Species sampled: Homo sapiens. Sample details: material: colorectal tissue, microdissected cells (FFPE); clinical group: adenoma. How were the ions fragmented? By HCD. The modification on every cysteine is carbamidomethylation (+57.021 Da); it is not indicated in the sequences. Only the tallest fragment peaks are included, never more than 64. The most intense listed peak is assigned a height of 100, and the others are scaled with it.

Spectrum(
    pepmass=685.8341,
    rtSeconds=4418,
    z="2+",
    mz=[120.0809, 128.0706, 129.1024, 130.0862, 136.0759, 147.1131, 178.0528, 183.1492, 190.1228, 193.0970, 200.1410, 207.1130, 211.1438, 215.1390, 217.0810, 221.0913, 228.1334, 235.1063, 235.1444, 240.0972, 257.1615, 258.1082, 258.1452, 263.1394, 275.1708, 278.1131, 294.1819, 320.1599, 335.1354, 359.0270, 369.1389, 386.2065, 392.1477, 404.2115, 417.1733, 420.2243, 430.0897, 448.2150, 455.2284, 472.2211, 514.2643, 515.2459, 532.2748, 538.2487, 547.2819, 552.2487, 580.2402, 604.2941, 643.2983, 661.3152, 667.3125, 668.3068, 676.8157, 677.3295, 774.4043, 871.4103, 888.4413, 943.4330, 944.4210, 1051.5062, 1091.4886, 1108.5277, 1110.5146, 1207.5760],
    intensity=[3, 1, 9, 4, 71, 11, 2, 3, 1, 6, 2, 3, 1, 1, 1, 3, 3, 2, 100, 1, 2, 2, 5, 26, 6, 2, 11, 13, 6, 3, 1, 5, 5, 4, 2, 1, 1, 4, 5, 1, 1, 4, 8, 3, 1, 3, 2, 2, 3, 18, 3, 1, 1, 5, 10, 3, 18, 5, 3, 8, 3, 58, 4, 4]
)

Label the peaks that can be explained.
147.1131 [y1 +K] | 275.1708 [y2 +Q] | 404.2115 [y3 +E] | 532.2748 [y4 +Q] | 661.3152 [y5 +E] | 774.4043 [y6 +I] | 888.4413 [y7 +N] | 1051.5062 [y8 +Y] | 1108.5277 [y9 +G] | 604.2941 [y10^2 +V] | 263.1394 [b2 +YV] | 320.1599 [b3 +G] | 129.1024 [y1-H2O] | 130.0862 [y1-NH3] | 257.1615 [y2-H2O] | 258.1452 [y2-NH3] | 386.2065 [y3-H2O] | 514.2643 [y4-H2O] | 515.2459 [y4-NH3] | 643.2983 [y5-H2O] | 871.4103 [y7-NH3] | 1091.4886 [y9-NH3] | 580.2402 [b5-NH3] | 235.1444 [a2] | 677.3295 [parent-NH3^2] | 193.0970 [int. GY-CO] | 200.1410 [int. NI-CO] | 221.0913 [int. GY] | 228.1334 [int. NI] | 240.0972 [int. EQ-H2O] | 258.1082 [int. EQ] | 278.1131 [int. YN] | 335.1354 [int. GYN] | 136.0759 [immonium Y]

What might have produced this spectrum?
1) YVGYNIEQEQK 99%